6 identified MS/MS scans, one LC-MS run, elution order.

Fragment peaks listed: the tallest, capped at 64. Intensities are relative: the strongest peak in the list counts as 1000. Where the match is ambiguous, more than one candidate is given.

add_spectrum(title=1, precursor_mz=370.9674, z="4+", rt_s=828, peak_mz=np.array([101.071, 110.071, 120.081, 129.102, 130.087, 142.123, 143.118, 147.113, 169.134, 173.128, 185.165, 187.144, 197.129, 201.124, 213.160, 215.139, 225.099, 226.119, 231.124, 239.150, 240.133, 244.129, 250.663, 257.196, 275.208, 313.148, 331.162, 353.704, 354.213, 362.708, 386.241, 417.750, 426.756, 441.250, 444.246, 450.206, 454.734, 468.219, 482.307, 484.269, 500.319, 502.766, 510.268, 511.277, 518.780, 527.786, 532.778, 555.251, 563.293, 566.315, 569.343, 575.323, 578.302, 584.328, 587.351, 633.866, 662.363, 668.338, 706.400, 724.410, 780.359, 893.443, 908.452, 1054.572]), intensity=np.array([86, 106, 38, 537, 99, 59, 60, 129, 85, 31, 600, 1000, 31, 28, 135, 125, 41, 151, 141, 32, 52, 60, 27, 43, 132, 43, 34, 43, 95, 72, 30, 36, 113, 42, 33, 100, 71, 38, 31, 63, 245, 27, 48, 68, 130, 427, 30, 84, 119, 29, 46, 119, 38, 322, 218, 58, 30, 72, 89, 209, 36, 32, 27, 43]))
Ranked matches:
  TLVLSDKHSPQKK (prob. 0.99)
Modified residues: none
Observed mass: 1479.840 Da
Order taken from the database: T1-L2, P10-Q11
Assignments: a2+ = 187.144; LV-CO internal = 185.165; y1-H2O+ = 129.102; y9++ = 527.786; y10++ = 584.328; y4+ = 500.319; y5+ = 587.351; y6+ = 724.410; PQ internal = 226.119; LV internal = 213.160; y2+ = 275.208; y9-H2O++ = 518.780; y1+ = 147.113; b2+ = 215.139; y10-H2O++ = 575.323; y7++ = 426.756; immonium H = 110.071; HSPQ internal = 450.206; y1-NH3+ = 130.087; PQK internal = 354.213; y6-H2O+ = 706.400; immonium Q = 101.071; y6++ = 362.708; y8++ = 484.269; DK internal = 244.129; y11++ = 633.866; y5-H2O+ = 569.343; SPQ internal = 313.148; y9+ = 1054.572; y2-H2O+ = 257.196; y6-H2O++ = 353.704; HS internal = 225.099; SDKH internal = 468.219; y7-H2O++ = 417.750; SDK internal = 331.162; LSDK internal = 444.246; y4-H2O+ = 482.307; b2-H2O+ = 197.129; LS-CO internal = 173.128; y3-NH3+ = 386.241; LS internal = 201.124; y4++ = 250.663

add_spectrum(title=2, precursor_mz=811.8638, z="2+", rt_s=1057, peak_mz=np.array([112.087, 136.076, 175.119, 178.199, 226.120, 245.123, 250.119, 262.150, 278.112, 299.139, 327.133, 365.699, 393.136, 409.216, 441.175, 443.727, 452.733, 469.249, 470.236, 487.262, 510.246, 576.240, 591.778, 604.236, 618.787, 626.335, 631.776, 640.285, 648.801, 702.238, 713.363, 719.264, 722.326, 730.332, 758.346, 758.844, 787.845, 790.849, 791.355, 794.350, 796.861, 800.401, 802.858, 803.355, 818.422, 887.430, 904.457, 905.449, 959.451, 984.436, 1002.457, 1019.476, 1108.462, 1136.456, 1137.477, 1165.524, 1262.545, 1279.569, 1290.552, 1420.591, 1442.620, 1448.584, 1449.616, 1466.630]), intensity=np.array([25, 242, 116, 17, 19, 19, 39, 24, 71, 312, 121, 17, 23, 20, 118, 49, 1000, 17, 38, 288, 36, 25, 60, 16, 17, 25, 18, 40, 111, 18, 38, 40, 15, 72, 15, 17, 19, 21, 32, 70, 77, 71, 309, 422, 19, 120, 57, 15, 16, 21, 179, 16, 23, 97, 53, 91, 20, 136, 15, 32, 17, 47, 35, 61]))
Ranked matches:
  YYNYDSSSRPQSR (prob. 0.99)
Modified residues: none
Observed mass: 1621.713 Da
Order taken from the database: S8-R9, P10-Q11
Assignments: y8++ = 452.733; p-NH3++ = 803.355; a2+ = 299.139; p-H2O++ = 802.858; y4+ = 487.262; immonium Y = 136.076; y9-NH3+ = 1002.457; y11-NH3+ = 1279.569; b2+ = 327.133; y8-NH3+ = 887.430; b3+ = 441.175; y1+ = 175.119; y11++ = 648.801; b9+ = 1136.456; y10-NH3+ = 1165.524; y12++ = 730.332; YN internal = 278.112; y7-NH3+ = 800.401; y10++ = 591.778; y8+ = 904.457; y8-H2O++ = 443.727; b5+ = 719.264; y11-NH3++ = 640.285; YN-CO internal = 250.119; y6-NH3+ = 713.363; y4-NH3+ = 470.236; y9++ = 510.246; y5-NH3+ = 626.335; immonium R-NH3 = 112.087; a4+ = 576.240; y2+ = 262.150; a9+ = 1108.462; NYD internal = 393.136; y7++ = 409.216; PQ internal = 226.120; y2-NH3+ = 245.123; b5-NH3+ = 702.238; y12-NH3+ = 1442.620; y6++ = 365.699; y4-H2O+ = 469.249; y9+ = 1019.476; b4+ = 604.236

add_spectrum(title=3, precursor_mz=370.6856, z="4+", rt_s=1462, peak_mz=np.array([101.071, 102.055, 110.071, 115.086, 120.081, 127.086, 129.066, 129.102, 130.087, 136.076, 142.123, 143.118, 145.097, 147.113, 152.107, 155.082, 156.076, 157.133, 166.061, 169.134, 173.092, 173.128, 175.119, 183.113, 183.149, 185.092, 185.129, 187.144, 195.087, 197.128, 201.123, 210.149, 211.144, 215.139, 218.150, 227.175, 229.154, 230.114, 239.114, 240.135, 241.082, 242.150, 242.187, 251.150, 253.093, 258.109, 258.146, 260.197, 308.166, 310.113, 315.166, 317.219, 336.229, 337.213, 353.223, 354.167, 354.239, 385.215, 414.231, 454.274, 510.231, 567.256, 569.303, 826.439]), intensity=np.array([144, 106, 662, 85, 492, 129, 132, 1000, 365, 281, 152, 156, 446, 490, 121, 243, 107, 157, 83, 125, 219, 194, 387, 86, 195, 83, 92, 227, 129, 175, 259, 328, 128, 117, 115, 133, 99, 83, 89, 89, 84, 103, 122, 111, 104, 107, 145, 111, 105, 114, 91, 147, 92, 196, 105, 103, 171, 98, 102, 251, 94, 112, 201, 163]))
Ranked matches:
  SDLTTHQQDHLGK (prob. 0.85)
Modified residues: none
Observed mass: 1478.713 Da
Order taken from the database: S1-Q8, L11-G12
Assignments: y1-H2O+ = 129.102; immonium H = 110.071; y1+ = 147.113; y1-NH3+ = 130.087; y4+ = 454.274; y5+ = 569.303; y3+ = 317.219; immonium Q = 101.071

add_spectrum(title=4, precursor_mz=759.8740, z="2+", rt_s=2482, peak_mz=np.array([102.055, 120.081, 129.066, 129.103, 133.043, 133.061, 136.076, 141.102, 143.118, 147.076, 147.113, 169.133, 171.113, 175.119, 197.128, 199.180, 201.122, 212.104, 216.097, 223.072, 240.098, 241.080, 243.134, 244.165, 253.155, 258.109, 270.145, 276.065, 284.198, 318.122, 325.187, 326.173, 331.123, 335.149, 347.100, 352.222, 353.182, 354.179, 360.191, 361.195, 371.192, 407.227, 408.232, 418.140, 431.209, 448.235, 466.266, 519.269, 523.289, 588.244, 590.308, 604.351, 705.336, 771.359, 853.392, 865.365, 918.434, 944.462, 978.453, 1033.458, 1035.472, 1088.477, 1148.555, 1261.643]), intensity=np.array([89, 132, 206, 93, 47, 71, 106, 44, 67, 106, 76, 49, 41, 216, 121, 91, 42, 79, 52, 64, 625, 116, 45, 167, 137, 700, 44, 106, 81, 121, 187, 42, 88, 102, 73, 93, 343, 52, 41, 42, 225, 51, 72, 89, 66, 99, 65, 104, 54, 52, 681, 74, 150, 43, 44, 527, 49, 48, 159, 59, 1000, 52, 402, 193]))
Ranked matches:
  EQLLGIC[Carbamidomethyl]DAALC[Carbamidomethyl]R (prob. 0.99)
Modified residues: carbamidomethylation on C7 and carbamidomethylation on C12
Observed mass: 1517.733 Da
Order taken from the database: E1-Q2
Assignments: y9+ = 1035.472; b2+ = 258.109; y5+ = 590.308; b2-H2O+ = 240.098; y7+ = 865.365; y10+ = 1148.555; b3-H2O+ = 353.182; b3+ = 371.192; y1+ = 175.119; y11+ = 1261.643; y8+ = 978.453; y6+ = 705.336; y2-NH3+ = 318.122; b2-NH3+ = 241.080; C[Carbamidomethyl]D internal = 276.065; y4+ = 519.269; y2+ = 335.149; y3+ = 448.235; C[Carbamidomethyl]DAA internal = 418.140; a1+ = 102.055; LLG internal = 284.198; C[Carbamidomethyl]DA internal = 347.100; LG-CO internal = 143.118; y3-NH3+ = 431.209; b4-H2O+ = 466.266; b5-H2O+ = 523.289; immonium C(cam) = 133.043; LG internal = 171.113

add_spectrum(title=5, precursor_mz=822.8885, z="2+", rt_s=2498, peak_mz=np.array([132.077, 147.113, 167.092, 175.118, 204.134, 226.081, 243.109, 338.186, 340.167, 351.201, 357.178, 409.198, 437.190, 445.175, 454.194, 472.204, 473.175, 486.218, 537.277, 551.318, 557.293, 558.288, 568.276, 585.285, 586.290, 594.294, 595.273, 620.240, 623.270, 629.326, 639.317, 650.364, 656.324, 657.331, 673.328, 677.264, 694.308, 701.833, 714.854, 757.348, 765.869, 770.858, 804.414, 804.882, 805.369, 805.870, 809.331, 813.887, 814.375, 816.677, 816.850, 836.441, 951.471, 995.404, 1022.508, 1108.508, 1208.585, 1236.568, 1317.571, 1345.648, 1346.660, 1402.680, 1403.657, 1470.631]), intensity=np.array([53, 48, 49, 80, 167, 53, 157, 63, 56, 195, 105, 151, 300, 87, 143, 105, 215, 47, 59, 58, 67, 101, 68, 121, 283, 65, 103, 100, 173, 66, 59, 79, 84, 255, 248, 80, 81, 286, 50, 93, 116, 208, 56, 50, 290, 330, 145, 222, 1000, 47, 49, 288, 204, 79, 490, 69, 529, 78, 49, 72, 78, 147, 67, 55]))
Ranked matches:
  NQGHWADWLQAYR (prob. 0.99)
Modified residues: none
Observed mass: 1643.762 Da
Order taken from the database: none
Assignments: p-NH3++ = 814.375; y9+ = 1208.585; y8+ = 1022.508; b4+ = 437.190; y6+ = 836.441; y11++ = 701.833; y10++ = 673.328; p-H2O++ = 813.887; y7+ = 951.471; b5+ = 623.270; b2+ = 243.109; a4+ = 409.198; y11+ = 1402.680; b7+ = 809.331; y12++ = 765.869; a5+ = 595.273; y12-NH3++ = 757.348; b6+ = 694.308; y1+ = 175.118; b8+ = 995.404; y5+ = 650.364; b10+ = 1236.568; y10+ M+1 = 1346.660; y10+ = 1345.648; b9+ = 1108.508; y2+ = 338.186; y4+ = 537.277; b2-NH3+ = 226.081

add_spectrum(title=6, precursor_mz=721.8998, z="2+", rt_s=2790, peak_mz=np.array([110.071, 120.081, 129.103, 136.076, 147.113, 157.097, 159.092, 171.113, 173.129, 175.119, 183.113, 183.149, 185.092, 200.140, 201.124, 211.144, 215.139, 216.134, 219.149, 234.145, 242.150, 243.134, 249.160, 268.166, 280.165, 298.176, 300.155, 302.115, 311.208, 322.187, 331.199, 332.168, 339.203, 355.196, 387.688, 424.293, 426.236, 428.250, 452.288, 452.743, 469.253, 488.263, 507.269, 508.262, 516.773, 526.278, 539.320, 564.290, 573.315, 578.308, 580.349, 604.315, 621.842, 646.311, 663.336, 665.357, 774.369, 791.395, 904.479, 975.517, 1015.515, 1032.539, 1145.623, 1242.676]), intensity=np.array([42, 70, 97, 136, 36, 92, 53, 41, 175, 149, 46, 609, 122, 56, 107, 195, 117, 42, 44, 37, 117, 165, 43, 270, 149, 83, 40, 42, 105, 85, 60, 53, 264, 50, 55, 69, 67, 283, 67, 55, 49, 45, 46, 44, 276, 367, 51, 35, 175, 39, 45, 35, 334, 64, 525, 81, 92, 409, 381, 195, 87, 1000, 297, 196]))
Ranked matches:
  ISPLGALQHGFFR (prob. 0.99)
Modified residues: none
Observed mass: 1441.785 Da
Order taken from the database: none
Assignments: y9+ = 1032.539; PL-CO internal = 183.149; y5+ = 663.336; y6+ = 791.395; y7+ = 904.479; y4+ = 526.278; y11++ = 621.842; y10+ = 1145.623; y9++ = 516.773; PLG internal = 268.166; PLGA internal = 339.203; y11+ = 1242.676; y8+ = 975.517; PL internal = 211.144; y10++ = 573.315; a2+ = 173.129; y1+ = 175.119; b3-H2O+ = 280.165; SP internal = 185.092; LQ internal = 242.150; b2+ = 201.124; SP-CO internal = 157.097; y6-NH3+ = 774.369; y9-NH3+ = 1015.515; y2+ = 322.187; b3+ = 298.176; y12++ = 665.357; immonium F = 120.081; PLGAL internal = 452.288; y5-NH3+ = 646.311; y7++ = 452.743; y6-NH3++ = 387.688; b6+ = 539.320; SPLG internal = 355.196; y3+ = 469.253; b2-H2O+ = 183.113; PLGALQ internal = 580.349; y8++ = 488.263; y9-NH3++ = 508.262; immonium H = 110.071; LG internal = 171.113

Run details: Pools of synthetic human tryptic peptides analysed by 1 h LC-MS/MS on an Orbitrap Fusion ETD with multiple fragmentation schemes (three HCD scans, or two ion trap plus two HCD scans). Sample details: run type: standard. Which fragmentation method? HCD. Origin: chemical peptide synthesis.